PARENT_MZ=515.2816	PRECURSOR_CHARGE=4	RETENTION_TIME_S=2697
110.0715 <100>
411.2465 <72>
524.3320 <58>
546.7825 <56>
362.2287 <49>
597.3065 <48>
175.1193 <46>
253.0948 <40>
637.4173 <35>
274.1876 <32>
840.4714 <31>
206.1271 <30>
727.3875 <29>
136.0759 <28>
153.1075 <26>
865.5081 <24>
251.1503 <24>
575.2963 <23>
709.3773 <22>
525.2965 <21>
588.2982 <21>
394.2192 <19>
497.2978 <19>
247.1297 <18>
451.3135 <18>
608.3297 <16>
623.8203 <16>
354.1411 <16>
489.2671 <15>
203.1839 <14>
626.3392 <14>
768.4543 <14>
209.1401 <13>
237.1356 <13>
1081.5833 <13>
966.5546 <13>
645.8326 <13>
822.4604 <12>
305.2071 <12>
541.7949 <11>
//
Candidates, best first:
1) [+304.2054]-GYTTIHDTPMLLHVR [almost certain, 99%]
Modifications: an iTRAQ 8-plex tag on the N-terminus; Formula: C85[13C]7H148N25[15N]O25S; Mass error: -3.0 ppm; Matched intensity: 87%; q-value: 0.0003; Measured neutral mass: 2057.097 Da; Order taken from the database: none
What each peak is: 110.0715 immonium H, 136.0759 immonium Y, 175.1193 y1, 206.1271 y3++, 209.1401 HV-CO internal, 237.1356 HV internal, 251.1503 IH internal, 253.0948 HD internal, 274.1876 y2, 354.1411 HDT internal, 362.2287 b1, 394.2192 y3-NH3, 411.2465 y3, 489.2671 b6++, 497.2978 a2, 524.3320 y4, 525.2965 b2, 546.7825 b7++, 588.2982 b8-H2O++, 597.3065 b8++, 608.3297 b3-H2O, 626.3392 b3, 637.4173 y5, 645.8326 b9++, 709.3773 b4-H2O, 727.3875 b4, 768.4543 y6, 822.4604 b5-H2O, 840.4714 b5, 865.5081 y7, 966.5546 y8, 1081.5833 y9

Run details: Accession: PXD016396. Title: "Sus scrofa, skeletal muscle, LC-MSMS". The sample was obtained from Sus scrofa domesticus. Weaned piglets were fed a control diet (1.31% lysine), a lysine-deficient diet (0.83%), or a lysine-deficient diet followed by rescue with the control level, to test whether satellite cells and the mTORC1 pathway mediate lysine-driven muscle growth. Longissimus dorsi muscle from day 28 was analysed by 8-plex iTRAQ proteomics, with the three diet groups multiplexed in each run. Experimental condition: run type: fraction series; strain: Duroc x Landrace x Large White crossbred; material: longissimus dorsi skeletal muscle; multiplexed diets: control (1.31% lysine), lysine deficiency (0.83% lysine), lysine rescue, pooled reference; fraction: 8. Enzyme used for proteolysis: trypsin. Instrument: Orbitrap Fusion, HCD.